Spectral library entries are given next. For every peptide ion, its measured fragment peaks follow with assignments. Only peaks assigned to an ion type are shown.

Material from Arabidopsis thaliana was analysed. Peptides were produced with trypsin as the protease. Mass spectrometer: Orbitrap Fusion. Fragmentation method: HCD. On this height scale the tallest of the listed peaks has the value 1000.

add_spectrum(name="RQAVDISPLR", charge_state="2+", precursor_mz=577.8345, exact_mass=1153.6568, mz_values=np.array([569.321, 585.370, 570.298, 175.118, 770.412, 980.547, 368.229, 998.558, 553.274, 752.402, 157.108, 952.552, 870.496, 683.382, 455.263, 385.255, 472.288, 268.142, 568.834, 490.783, 158.092, 112.086, 86.096]), intensity_values=np.array([1000, 917, 887, 379, 325, 241, 225, 163, 163, 137, 132, 99, 97, 82, 80, 68, 61, 52, 46, 37, 31, 29, 21]), ion=["precursor-NH3++", "y5", "b5", "y1", "b7", "b9", "y3-NH3", "y9", "b5-NH3", "b7-H2O", "y1-H2O", "a9", "y8", "b6", "y4-NH3", "y3", "y4", "b2-NH3", "precursor-H2O++", "b9++", "y1-NH3", "imm. R-NH3", "imm. L/I"])
Posterior probability: 0.99

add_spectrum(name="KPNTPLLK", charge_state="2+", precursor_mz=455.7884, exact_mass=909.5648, mz_values=np.array([84.080, 782.476, 129.102, 86.096, 130.086, 147.112, 651.384, 470.333, 764.466, 391.742, 685.428, 313.149, 260.197, 441.244, 447.275, 633.368, 523.288, 553.370, 226.155, 101.107, 211.143]), intensity_values=np.array([1000, 452, 429, 338, 287, 281, 269, 201, 146, 122, 116, 110, 105, 96, 95, 84, 66, 59, 52, 51, 50]), ion=["imm. K-NH3", "y7", "y1-H2O", "imm. L/I", "y1-NH3", "y1", "b6", "y4", "b7", "y7++", "y6", "internal PNT", "y2", "b4", "precursor-NH3++", "b6-H2O", "internal PNTPL", "y5-H2O", "b2", "a1", "internal PL"])
Posterior probability: 0.99

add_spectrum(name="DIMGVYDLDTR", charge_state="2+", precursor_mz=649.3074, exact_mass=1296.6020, mz_values=np.array([201.123, 276.167, 782.369, 229.118, 938.459, 504.278, 417.182, 104.053, 619.307, 189.069, 1069.496, 175.118, 881.438, 136.075, 288.138, 360.157, 158.093]), intensity_values=np.array([1000, 602, 446, 400, 310, 197, 185, 156, 156, 119, 116, 103, 95, 89, 79, 74, 44]), ion=["a2", "y2", "y6", "b2", "y8", "y4", "b4", "imm. M", "y5", "internal MG", "y9", "y1", "y7", "imm. Y", "internal MGV", "b3", "y1-NH3"])
Posterior probability: 0.99